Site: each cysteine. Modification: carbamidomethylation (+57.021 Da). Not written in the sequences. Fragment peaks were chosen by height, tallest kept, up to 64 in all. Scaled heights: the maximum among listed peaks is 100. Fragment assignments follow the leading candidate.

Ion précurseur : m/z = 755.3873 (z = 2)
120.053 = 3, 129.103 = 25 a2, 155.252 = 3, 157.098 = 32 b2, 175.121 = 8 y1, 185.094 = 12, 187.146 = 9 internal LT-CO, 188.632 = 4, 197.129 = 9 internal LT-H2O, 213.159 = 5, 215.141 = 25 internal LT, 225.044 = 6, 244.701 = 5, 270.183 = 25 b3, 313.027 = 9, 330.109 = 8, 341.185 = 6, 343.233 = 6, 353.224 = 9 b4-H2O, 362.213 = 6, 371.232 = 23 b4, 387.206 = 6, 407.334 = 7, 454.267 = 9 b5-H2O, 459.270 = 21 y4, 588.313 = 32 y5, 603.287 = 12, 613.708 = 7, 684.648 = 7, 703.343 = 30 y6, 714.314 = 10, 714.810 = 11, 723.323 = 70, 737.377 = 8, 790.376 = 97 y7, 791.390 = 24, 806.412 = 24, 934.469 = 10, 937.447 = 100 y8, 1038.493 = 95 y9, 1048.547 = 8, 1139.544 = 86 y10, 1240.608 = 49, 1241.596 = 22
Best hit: GVLTTTFSDEGNLR
P(correct): 99%
Modifications: none
Chemical formula: C64H104N18O24
Monoisotopic mass: 1508.7471 Da
Precursor error: +8.6 ppm
Share of listed intensity explained: 65%
Backbone bonds with an ion: 10 of 13
Protein's organism: Homo sapiens
Measured neutral mass: 1508.760 Da
Stretches of unproven order: G1-V2, G11-L13

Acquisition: The sample was sourced from Homo sapiens. Tandem mass spectra were obtained by HCD.